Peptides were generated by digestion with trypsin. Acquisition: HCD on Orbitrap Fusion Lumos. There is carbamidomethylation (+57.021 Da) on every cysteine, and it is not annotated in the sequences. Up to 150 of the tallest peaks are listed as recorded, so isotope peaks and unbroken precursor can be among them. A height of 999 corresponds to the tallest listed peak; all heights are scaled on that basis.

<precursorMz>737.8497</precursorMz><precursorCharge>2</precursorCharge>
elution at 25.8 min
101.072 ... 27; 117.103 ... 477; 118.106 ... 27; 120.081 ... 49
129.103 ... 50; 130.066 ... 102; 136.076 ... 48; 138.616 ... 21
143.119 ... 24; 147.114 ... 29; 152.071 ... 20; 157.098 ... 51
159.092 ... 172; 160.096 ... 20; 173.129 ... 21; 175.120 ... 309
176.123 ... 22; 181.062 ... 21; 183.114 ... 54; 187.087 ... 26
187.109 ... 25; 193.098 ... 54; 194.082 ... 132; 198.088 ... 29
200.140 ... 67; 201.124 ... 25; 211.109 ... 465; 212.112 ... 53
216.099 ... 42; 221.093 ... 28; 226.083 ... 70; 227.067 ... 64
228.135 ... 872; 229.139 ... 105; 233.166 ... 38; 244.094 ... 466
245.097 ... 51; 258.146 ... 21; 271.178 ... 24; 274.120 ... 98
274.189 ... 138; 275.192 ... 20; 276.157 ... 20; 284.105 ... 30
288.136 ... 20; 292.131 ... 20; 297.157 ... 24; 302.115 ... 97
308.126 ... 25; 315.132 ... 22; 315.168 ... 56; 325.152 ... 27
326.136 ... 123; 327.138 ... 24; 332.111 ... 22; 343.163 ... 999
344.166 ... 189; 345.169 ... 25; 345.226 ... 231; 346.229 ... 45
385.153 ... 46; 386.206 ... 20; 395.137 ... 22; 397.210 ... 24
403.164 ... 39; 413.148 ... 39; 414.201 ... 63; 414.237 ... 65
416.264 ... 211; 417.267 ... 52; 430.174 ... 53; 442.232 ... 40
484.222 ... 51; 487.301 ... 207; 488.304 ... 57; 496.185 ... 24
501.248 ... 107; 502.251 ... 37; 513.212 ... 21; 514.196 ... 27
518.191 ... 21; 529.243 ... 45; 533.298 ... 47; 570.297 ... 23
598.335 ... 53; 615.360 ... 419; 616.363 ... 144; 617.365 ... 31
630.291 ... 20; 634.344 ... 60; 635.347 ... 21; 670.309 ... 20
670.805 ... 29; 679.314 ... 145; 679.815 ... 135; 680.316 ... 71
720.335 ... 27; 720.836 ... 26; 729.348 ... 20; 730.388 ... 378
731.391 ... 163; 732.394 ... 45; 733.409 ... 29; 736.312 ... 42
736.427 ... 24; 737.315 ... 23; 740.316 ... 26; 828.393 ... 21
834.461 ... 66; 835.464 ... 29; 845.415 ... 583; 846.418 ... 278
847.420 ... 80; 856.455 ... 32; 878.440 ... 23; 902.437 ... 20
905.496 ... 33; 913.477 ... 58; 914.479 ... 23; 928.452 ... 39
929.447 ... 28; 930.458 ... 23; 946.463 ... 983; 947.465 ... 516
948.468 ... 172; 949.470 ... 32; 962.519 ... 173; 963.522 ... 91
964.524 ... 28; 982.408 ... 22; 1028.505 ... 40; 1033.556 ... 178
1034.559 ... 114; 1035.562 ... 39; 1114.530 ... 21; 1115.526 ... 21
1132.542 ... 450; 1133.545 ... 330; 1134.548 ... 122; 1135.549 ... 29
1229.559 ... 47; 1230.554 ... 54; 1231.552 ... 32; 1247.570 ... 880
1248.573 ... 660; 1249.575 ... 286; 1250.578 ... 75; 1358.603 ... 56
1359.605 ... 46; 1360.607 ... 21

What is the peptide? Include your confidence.
VQDWTDDQAAAVR - near certain, 99%

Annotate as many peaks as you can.
101.072 = imm. Q, 159.092 = imm. W, 160.096 = imm. W M+1, 175.120 = y1, 176.123 = y1 M+1, 200.140 = a2, 211.109 = b2-NH3, 212.112 = b2-NH3 M+1, 216.099 = int QD-CO, 228.135 = b2, 229.139 = b2 M+1, 244.094 = int QD, 245.097 = int QD M+1, 274.120 = int DW-CO, 274.189 = y2, 275.192 = y2 M+1, 288.136 = int WT, 302.115 = int DW, 315.132 = int DQA, 315.168 = a3, 325.152 = b3-H2O, 326.136 = b3-NH3, 327.138 = b3-NH3 M+1, 332.111 = int TDD, 343.163 = b3, 344.166 = b3 M+1, 345.169 = b3 M+2, 345.226 = y3, 346.229 = y3 M+1, 385.153 = int DWT-H2O, 403.164 = int DWT, 416.264 = y4, 417.267 = y4 M+1, 430.174 = int QDW, 487.301 = y5, 488.304 = y5 M+1, 501.248 = a4, 502.251 = a4 M+1, 518.191 = int DWTD, 529.243 = b4, 598.335 = y6-NH3, 615.360 = y6, 616.363 = y6 M+1, 617.365 = y6 M+2, 630.291 = b5, 679.314 = y12-H2O^2+, 679.815 = y12-H2O^2+ M+1, 680.316 = y12-H2O^2+ M+2, 730.388 = y7, 731.391 = y7 M+1, 732.394 = y7 M+2, 828.393 = y8-NH3, 845.415 = y8, 846.418 = y8 M+1, 847.420 = y8 M+2, 928.452 = y9-H2O, 946.463 = y9, 947.465 = y9 M+1, 948.468 = y9 M+2, 949.470 = y9 M+3, 1114.530 = y10-H2O, 1115.526 = y10-NH3, 1132.542 = y10, 1133.545 = y10 M+1, 1134.548 = y10 M+2, 1135.549 = y10 M+3, 1229.559 = y11-H2O, 1230.554 = y11-NH3, 1231.552 = y11-NH3 M+1, 1247.570 = y11, 1248.573 = y11 M+1, 1249.575 = y11 M+2, 1250.578 = y11 M+3, 1358.603 = y12-NH3, 1359.605 = y12-NH3 M+1, 1360.607 = y12-NH3 M+2

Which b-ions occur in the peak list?
b2, b3, b4 and b5.

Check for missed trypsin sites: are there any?
None.

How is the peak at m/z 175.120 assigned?
You are looking at y1 at m/z 175.120, which corresponds to the last residue (R), charge 1+.

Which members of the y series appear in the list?
y1, y2, y3, y4, y5, y6, y7, y8, y9, y10 and y11.